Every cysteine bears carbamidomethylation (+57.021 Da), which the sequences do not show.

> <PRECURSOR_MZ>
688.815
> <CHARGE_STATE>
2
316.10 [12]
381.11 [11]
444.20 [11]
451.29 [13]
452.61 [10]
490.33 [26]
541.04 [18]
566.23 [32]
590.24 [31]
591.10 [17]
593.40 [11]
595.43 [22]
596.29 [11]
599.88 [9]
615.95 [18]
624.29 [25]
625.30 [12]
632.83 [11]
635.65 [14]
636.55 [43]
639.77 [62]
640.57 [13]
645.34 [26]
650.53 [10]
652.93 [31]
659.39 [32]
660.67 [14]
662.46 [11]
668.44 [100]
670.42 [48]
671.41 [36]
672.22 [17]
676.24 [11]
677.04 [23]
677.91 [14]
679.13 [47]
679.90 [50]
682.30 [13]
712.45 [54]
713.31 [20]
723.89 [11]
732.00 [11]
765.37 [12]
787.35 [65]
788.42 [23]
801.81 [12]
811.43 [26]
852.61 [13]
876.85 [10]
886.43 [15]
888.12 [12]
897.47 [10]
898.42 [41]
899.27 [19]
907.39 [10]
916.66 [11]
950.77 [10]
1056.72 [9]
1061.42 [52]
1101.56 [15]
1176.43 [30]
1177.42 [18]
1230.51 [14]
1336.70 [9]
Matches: {"SLDYSESN(deam)GYIK": 0.98}
Formula: C60H89N13O24; Calculated monoisotopic mass: 1375.6143 Da; Intensity explained: 27%; Bonds covered: 9 of 11; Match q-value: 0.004; Observed mass: 1375.615 Da
Interpreted peaks: y9 1061.42 | precursor-18^2 679.90 | y8 898.42 | b5 566.23 | y10 1176.43 | y7 811.43 | y11^2 645.34 | y5 595.43 | y8 isotope 899.27 | y10 isotope 1177.42 | b11 1230.51 | a4 451.29 | y6 682.30 | b3 316.10 | y5 isotope 596.29 | b8 897.47

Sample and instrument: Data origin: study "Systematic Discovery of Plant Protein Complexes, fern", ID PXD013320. The sample is from Ceratopteris richardii. The sample: run type: fraction series; material: frond extract; extract: native extract, size exclusion chromatography. Proteins were digested with trypsin. For these measurements the instrument was Orbitrap Fusion. Expect fragment mass errors of up to 0.5 m/z.